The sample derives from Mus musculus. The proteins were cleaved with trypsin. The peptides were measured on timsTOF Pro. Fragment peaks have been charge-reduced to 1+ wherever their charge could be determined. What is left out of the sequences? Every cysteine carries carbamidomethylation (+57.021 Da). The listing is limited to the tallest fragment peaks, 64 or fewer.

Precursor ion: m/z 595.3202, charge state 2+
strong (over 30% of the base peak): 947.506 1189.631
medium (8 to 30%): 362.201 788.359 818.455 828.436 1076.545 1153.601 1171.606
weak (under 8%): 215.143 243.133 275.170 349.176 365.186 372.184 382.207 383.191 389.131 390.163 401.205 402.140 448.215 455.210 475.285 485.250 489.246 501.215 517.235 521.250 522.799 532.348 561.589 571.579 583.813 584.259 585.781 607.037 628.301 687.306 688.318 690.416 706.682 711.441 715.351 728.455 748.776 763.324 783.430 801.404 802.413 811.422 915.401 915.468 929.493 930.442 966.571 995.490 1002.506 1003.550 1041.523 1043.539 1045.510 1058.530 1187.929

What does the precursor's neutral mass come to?
(m/z − 1.00728) × 2 = 1188.626 Da.

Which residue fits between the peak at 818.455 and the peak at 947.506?
Here the gap is 129.051, a match for glutamate (E) with its residue mass of 129.043.

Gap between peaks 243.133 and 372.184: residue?
Gap 129.051: glutamate (E), residue mass 129.043.

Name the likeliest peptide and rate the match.
LEEEK[hydroxyisobutyryl]LSQK
Est. probability: 90%

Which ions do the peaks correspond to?
- p, 1189.631
- y7, 947.506
- y6, 818.455
- y8, 1076.545
- b6, 828.436
- y3, 362.201
- b2, 243.133
- b5, 715.351
- y4, 475.285
- y8-H2O, 1058.530
- b7, 915.468
- y2, 275.170
- y7-H2O, 929.493
- b3, 372.184
- b5-H2O++, 349.176
- b8, 1043.539
- b4, 501.215
- b6-NH3, 811.422